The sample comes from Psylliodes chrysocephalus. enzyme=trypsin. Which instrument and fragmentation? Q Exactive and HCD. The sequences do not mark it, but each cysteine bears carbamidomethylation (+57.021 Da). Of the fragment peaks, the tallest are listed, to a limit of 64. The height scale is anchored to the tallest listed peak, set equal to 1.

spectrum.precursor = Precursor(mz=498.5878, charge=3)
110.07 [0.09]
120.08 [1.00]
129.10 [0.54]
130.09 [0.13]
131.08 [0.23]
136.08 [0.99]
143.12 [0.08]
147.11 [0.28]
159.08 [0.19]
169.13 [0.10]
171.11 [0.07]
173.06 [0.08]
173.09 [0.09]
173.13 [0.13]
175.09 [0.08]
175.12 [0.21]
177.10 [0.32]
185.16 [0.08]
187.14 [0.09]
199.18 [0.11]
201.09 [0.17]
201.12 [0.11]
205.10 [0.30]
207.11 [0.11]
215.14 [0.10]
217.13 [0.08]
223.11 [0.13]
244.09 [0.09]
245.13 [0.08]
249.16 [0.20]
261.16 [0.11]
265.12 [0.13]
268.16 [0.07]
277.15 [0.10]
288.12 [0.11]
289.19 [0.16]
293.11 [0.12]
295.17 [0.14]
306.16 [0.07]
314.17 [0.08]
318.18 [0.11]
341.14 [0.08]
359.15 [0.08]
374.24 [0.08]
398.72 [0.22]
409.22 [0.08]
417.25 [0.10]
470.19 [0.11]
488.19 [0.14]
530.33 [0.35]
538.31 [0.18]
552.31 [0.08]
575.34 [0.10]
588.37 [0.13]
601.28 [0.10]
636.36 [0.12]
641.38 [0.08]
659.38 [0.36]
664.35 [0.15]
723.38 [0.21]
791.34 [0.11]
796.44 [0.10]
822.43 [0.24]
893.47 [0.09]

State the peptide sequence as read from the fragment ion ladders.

The precursor has m/z 498.5878 and charge 3+, which gives a neutral mass of 1492.742 Da.

In the y series, reading runs from the C-terminus and begins at water plus a proton (19.018):
y1 147.11: +128.09 = K
y3 289.19: +142.08 = a mass that would fit A + A
y4 417.25: +128.06 = Q
y5 530.33: +113.08 = L/I
y6 659.38: +129.05 = E
y7 822.43: +163.05 = Y
y8 893.47: +71.04 = A
The gap from the last y ion to the whole peptide (MH+) is 600.28, which corresponds to an open gap

Reading the b ions from the N-terminus, with a proton (1.007) as the start:
b2 159.08: +158.07 = tentatively A + S, or G + T, order unknown
b3 288.12: +129.04 = E
b4 359.15: +71.03 = A
b5 488.19: +129.04 = E
b6 601.28: +113.09 = L/I

From these steps alone: <158.07>EAELAYELQ<142.08>K. L = Leu or Ile.

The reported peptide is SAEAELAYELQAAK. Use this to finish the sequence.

158.07: SA, 158.069 by calculation
142.08: AA, 142.074 by calculation
Its calculated mass is 1492.741 Da, and the precursor gives 1492.742.

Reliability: firm, 99%
Matched peaks: {"147.11": "y1+", "289.19": "y3+", "417.25": "y4+", "530.33": "y5+", "659.38": "y6+", "822.43": "y7+", "893.47": "y8+", "159.08": "b2+", "288.12": "b3+", "359.15": "b4+", "488.19": "b5+", "601.28": "b6+", "129.10": "y1-H2O+", "130.09": "y1-NH3+", "201.12": "y2-NH3+", "341.14": "b4-H2O+", "470.19": "b5-H2O+", "131.08": "a2+", "314.17": "int(AEL)", "136.08": "immonium Y"}
Another precursor seems to contribute: SAHLVSAGLATLLNK [z=3] - y2+ 261.16, y3+ 374.24, b4+ 409.22, y5+ 588.37, b8+ 723.38